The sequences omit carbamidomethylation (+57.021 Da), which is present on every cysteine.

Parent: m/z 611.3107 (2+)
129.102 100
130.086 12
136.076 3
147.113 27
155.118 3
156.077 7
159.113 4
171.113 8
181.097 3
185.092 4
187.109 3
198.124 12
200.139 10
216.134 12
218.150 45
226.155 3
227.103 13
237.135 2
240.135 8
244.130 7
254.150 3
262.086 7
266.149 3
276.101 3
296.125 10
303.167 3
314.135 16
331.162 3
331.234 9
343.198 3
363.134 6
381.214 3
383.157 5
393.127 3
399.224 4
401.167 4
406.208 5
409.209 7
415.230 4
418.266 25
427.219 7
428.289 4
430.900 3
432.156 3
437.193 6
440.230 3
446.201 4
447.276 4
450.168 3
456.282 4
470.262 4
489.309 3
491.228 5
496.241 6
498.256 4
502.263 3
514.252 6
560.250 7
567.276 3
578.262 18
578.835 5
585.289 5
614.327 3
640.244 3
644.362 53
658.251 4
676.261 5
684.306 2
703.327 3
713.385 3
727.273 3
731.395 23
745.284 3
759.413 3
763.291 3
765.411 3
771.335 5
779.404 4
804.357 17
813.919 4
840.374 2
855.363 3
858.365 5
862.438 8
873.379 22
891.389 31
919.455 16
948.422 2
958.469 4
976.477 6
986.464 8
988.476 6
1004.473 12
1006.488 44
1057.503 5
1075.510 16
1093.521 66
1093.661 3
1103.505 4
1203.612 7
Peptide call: KSSGMSPESIAK
Assignment confidence: 0.99
Modifications: none | Theoretical neutral mass: 1220.6071 Da | Backbone bonds with an ion: 10 of 11 | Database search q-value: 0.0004 | Measured neutral mass: 1220.607 Da | Specificity: one end was not made by the enzyme | Residues whose order the peaks leave open: P7-E8
Annotated peaks: 147.113 is y1, 218.150 is y2, 331.234 is y3, 418.266 is y4, 644.362 is y6, 731.395 is y7, 862.438 is y8, 919.455 is y9, 1006.488 is y10, 1093.521 is y11, 216.134 is b2, 303.167 is b3, 491.228 is b5, 578.262 is b6, 804.357 is b8, 891.389 is b9, 446.201 is b9++, 1004.473 is b10, 1075.510 is b11, 129.102 is y1-H2O, 130.086 is y1-NH3, 200.139 is y2-H2O, 713.385 is y7-H2O, 988.476 is y10-H2O, 198.124 is b2-H2O, 560.250 is b6-H2O, 873.379 is b9-H2O, 437.193 is b9-H2O++, 986.464 is b10-H2O, 1057.503 is b11-H2O, 976.477 is a10, 185.092 is int(SP), 227.103 is int(PE), 276.101 is int(SGM), 296.125 is int(SPE-H2O), 314.135 is int(SPE), 363.134 is int(SSGM), 401.167 is int(SPES), 427.219 is int(PESI), 498.256 is int(PESIA)

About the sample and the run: The sample was prepared from Caenorhabditis elegans. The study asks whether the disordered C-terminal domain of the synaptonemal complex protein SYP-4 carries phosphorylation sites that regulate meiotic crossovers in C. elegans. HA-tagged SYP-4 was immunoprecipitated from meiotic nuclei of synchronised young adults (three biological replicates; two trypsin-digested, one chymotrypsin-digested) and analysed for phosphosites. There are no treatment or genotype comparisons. The sample: strain: syp-4::ha(ie29); gfp::cosa-1(meIs8); genotype: HA-tagged SYP-4, GFP-tagged COSA-1; material: meiotic nuclei from germline; time: young adult (48 hours after L1); medium: peptone-enriched nematode growth medium with E. coli OP50; treatment: bait: anti-HA antibody (SYP-4::HA); extract: anti-HA immunoprecipitation, in-gel digestion. Digestion was done with chymotrypsin.